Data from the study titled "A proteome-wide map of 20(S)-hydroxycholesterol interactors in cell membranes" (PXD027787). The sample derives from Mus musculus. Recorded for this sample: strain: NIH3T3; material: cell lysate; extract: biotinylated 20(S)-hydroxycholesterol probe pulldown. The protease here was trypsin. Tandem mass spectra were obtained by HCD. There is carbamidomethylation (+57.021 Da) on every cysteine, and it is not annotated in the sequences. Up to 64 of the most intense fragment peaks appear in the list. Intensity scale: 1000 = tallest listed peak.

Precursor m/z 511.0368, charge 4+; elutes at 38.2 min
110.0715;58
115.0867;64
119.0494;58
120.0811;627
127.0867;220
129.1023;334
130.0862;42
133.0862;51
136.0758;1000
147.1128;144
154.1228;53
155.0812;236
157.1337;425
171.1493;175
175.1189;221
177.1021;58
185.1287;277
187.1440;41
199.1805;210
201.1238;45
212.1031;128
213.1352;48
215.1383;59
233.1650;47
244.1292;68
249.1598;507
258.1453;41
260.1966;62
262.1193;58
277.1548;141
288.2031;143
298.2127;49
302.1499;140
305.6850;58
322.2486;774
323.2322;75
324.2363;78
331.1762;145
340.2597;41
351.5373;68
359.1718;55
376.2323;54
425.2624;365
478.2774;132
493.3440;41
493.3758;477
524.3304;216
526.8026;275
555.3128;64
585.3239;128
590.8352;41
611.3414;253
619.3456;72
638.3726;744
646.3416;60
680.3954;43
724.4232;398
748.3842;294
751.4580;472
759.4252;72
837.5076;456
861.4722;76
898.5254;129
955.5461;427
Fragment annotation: 175.1189 (y1 +R) | 288.2031 (y2 +L) | 425.2624 (y3 +H) | 213.1352 (y3²⁺) | 524.3304 (y4 +V) | 638.3726 (y5 +N) | 751.4580 (y6 +I) | 376.2323 (y6²⁺) | 898.5254 (y7 +F) | 955.5461 (y8 +G) | 478.2774 (y8²⁺) | 526.8026 (y9²⁺ +P) | 351.5373 (y9³⁺) | 555.3128 (y10²⁺ +G) | 590.8352 (y11²⁺ +A) | 277.1548 (b2 +YI) | 619.3456 (b5 +DKV) | 748.3842 (b6 +E) | 861.4722 (b7 +I) | 249.1598 (a2) | 127.0867 (internal GP-CO) | 155.0812 (internal GP) | 157.1337 (internal IA-CO) | 185.1287 (internal IA) | 212.1031 (internal GPG) | 244.1292 (internal DK) | 302.1499 (internal PGF) | 359.1718 (internal GPGF) | 110.0715 (imm H) | 120.0811 (imm F) | 136.0758 (imm Y)
Proposed peptides: {"YIDKVEIAGPGFINVHLR": 0.99}
Chemical formula: C95H149N25O25
Precursor mass error: +1.2 ppm
Explained intensity: 62%
Source protein: Arginine--tRNA ligase, cytoplasmic (Rars1, Q9D0I9)
Position in protein: 150-167
Protein's organism: Mus musculus